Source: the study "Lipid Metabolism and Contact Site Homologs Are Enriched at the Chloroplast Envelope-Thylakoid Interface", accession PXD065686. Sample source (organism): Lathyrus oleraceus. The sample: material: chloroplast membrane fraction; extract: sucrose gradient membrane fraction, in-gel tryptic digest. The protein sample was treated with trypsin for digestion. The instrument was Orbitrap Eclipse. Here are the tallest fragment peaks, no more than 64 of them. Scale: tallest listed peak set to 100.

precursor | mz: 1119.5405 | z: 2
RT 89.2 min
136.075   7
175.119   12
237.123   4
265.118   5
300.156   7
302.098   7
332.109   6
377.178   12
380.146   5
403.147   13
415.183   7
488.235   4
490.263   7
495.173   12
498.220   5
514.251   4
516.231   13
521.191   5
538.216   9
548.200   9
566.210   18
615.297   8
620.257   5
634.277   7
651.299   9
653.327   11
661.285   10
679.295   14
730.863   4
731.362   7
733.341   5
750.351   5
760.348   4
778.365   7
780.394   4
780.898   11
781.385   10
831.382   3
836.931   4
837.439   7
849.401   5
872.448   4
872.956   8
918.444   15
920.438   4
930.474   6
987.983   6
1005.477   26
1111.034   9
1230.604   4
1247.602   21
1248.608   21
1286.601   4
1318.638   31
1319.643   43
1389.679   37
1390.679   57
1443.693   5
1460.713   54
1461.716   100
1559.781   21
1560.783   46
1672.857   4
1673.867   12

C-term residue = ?
R, arginine.

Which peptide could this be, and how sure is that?
  YTDDALVAAAELSHQYISDR (confidence 0.99)

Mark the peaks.
y1 175.119
y3 377.178
y4 490.263
y5 653.327
y6 781.385
y7 918.444
y8 1005.477
y10 1247.602
y11 1318.638
y12 1389.679
y13 1460.713
y13++ 730.863
y14 1559.781
y14++ 780.394
y15 1672.857
y15++ 836.931
y16++ 872.448
b2 265.118
b3 380.146
b4 495.173
b5 566.210
b6 679.295
b7 778.365
b8 849.401
b9 920.438
y10-H2O++ 615.297
y13-NH3 1443.693
b5-H2O 548.200
b6-H2O 661.285
b7-H2O 760.348
b8-H2O 831.382
a2 237.123
a5 538.216
a6 651.299
precursor-NH3++ 1111.034
int(DAL) 300.156
int(DDA) 302.098
int(TDD) 332.109
int(TDDA) 403.147
int(DDAL) 415.183
imm(Y) 136.075
y15++ iso1 837.439
y10 iso1 1248.608
y11 iso1 1319.643
y12 iso1 1390.679

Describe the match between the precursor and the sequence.
By calculation the m/z is 1119.5373, which means an error of +2.9 ppm.

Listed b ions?
b2, b3, b4, b5, b6, b7, b8 and b9.

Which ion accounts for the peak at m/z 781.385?
Peak at m/z 781.385, assigned y6: the last 6 residues (QYISDR), charge 1+.

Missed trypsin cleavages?
None present.